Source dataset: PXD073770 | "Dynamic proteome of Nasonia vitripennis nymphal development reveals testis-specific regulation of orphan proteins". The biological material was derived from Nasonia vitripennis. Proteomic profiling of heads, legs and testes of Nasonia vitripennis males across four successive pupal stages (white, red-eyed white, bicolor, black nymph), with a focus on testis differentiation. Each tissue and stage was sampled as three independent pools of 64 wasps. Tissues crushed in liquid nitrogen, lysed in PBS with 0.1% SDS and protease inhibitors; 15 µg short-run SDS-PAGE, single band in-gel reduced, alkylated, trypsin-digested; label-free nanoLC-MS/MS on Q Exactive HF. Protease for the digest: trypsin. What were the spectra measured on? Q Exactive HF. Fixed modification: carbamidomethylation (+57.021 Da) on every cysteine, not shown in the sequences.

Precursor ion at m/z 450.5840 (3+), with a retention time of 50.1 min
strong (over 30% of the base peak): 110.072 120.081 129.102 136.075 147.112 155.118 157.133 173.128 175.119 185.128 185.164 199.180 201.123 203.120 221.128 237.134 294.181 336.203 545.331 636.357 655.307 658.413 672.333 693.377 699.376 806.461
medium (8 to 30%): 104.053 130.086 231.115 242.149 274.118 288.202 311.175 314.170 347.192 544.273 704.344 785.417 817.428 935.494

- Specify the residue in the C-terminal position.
  R (arginine).

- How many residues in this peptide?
  It contains 12 residues.

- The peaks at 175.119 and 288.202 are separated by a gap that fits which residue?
  Measured gap 113.083 versus residue mass 113.084: a match to leucine or isoleucine (L/I).

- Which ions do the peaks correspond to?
  104.053 -> immonium M, 110.072 -> immonium H, 175.119 -> y1, 203.120 -> a2, 231.115 -> b2, 288.202 -> y2, 314.170 -> ALE internal, 347.192 -> y6^2, 544.273 -> b5, 636.357 -> y5, 693.377 -> y6, 806.461 -> y7, 935.494 -> y8

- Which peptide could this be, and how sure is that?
  VMALELGPHNIR
Estimated confidence: near certain, 99%
Other possibilities: nothing close

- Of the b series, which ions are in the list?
  b2 and b5.